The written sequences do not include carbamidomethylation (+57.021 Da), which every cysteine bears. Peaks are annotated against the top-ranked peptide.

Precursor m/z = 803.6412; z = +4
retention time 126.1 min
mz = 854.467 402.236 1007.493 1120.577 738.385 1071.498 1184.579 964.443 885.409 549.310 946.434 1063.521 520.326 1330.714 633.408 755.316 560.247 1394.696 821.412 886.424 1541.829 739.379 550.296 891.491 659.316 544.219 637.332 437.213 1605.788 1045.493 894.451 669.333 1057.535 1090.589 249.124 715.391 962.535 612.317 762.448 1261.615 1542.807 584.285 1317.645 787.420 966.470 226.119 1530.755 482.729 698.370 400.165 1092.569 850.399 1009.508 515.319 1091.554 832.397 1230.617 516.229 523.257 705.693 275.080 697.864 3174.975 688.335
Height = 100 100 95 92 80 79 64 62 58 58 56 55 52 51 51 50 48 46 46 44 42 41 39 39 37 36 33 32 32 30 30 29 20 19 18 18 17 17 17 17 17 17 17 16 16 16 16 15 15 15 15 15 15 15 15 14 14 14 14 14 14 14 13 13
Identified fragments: y3+ = 437.213; y4+ = 550.296; y5+ = 637.332; y6+ = 738.385; y7+ = 885.409; y8+ = 1071.498; y9+ = 1184.579; y11+ = 1394.696; y11++ = 697.864; y13+ = 1605.788; b7+ = 850.399; b8+ = 964.443; b8++ = 482.729; b9+ = 1063.521; b11+ = 1261.615; y7-CH4SO+ = 821.412; y8-CH4SO+ = 1007.493; y9-CH4SO+ = 1120.577; y9-NH3++ = 584.285; y11-CH4SO+ = 1330.714; b5-H2O+ = 612.317; b6-H2O+ = 669.333; b7-H2O+ = 832.397; b8-H2O+ = 946.434; b9-H2O+ = 1045.493; b9-H2O++ = 523.257; a2+ = 249.124; int(PTANC) = 544.219; int(PQGYN) = 560.247; int(PQGYNV) = 659.316; y11++ isotope = 698.370
Candidates, best first:
1. EFKPQGYNVPTANCPNPILWM(ox)TSLFDR [99%]
Modifications: oxidation on M21
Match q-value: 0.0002
From protein: NAD-dependent epimerase/dehydratase domain-containing protein (MEDL_32712, A0A8S3SEA7)
Protein positions: 275-301
Organism: Mytilus edulis
Order not shown by the fragments: E1-Y7, P10-T11, A12-C14, P15-N16, P17-I18, F25-R27

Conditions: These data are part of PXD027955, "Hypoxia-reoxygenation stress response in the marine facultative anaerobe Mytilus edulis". organism=Mytilus edulis. Conditions of this sample: material: digestive gland mitochondria; extract: phosphoprotein enrichment; treatment: hypoxia-reoxygenation (10 min anoxia, 15 min reoxygenation). The protease here was trypsin. Note that the instrument was Q Exactive.